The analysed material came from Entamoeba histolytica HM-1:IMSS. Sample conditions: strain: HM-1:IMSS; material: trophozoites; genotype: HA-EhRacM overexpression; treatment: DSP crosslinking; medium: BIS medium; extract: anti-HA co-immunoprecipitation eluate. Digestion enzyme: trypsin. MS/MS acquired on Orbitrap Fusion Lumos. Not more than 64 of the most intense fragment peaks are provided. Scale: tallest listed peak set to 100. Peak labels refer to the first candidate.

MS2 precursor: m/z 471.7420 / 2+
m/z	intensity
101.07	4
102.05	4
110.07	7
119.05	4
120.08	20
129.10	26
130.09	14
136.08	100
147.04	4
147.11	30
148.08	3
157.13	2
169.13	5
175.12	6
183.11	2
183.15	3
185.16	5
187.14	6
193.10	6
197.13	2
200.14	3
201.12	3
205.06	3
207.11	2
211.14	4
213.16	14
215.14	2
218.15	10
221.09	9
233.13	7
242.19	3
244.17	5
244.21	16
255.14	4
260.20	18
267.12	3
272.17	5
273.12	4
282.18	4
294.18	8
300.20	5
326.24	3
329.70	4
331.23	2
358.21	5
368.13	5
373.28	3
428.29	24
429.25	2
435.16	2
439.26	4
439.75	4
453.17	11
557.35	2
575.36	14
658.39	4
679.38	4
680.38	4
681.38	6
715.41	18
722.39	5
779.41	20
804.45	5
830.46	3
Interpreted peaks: y1 +K = 147.11, y2 +A = 218.15, y3 +L = 331.23, y4 +P = 428.29, y5 +F = 575.36, y6 +M[+15.9949] = 722.39, y7 +G = 779.41, b2 +YG = 221.09, b3 +M[+15.9949] = 368.13, y1-H2O = 129.10, y1-NH3 = 130.09, y2-H2O = 200.14, y2-NH3 = 201.12, y6-CH4SO = 658.39, y7-CH4SO = 715.41, a2 = 193.10, PL-CO internal = 183.15, GM[+15.9949] internal = 205.06, PL internal = 211.14, PLA internal = 282.18, FPL internal = 358.21, FPLA internal = 429.25, imm. F = 120.08, imm. Y = 136.08
Best candidate: YGM[+15.9949]FPLAK (near certain)
Modifications: oxidation on M3
Molecular formula: C45H67N9O11S
Precursor mass error: +1.5 ppm
Intensity explained: 62%
Backbone bonds with an ion: 7 of 7
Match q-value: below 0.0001
Protein match: Ankyrin repeat protein, putative (EHI_155190, C4LW73)
Protein positions: 615-622
Order not fixed by the main ion series: none